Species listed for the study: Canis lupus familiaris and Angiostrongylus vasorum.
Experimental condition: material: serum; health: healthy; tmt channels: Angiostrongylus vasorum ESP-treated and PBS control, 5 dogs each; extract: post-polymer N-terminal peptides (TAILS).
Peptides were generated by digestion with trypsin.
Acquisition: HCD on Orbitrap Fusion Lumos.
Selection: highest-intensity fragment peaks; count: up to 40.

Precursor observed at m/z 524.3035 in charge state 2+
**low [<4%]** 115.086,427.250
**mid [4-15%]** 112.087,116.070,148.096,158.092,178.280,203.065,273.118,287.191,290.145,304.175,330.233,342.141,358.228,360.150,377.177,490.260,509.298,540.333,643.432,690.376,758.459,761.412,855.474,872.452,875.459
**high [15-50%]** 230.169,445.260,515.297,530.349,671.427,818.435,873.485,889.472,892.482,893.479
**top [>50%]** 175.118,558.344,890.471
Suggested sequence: [+229.1629]-GASLISDR
Confidence: firm
Molecular formula: C41[13C]4H79N12[15N]O15
Monoisotopic mass: 1046.5923 Da
Matched intensity: 65%
Backbone bonds with an ion: 7 of 7
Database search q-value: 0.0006
Observed mass: 1046.592 Da
Peptide ends: one end was not made by the enzyme
Order taken from the database: none
Fragment ions: 112.087 (imm(R-NH3)); 158.092 (y1-NH3); 175.118 (y1); 203.065 (int. SD); 230.169 (intact tag); 273.118 (y2-NH3); 287.191 (b1); 290.145 (y2); 330.233 (a2); 358.228 (b2); 360.150 (y3-NH3); 377.177 (y3); 427.250 (b3-H2O); 445.260 (b3); 490.260 (y4); 515.297 (precursor-H2O++); 530.349 (a4); 540.333 (b4-H2O); 558.344 (b4); 643.432 (a5); 671.427 (b5); 690.376 (y6); 758.459 (b6); 761.412 (y7); 855.474 (b7-H2O); 873.485 (b7)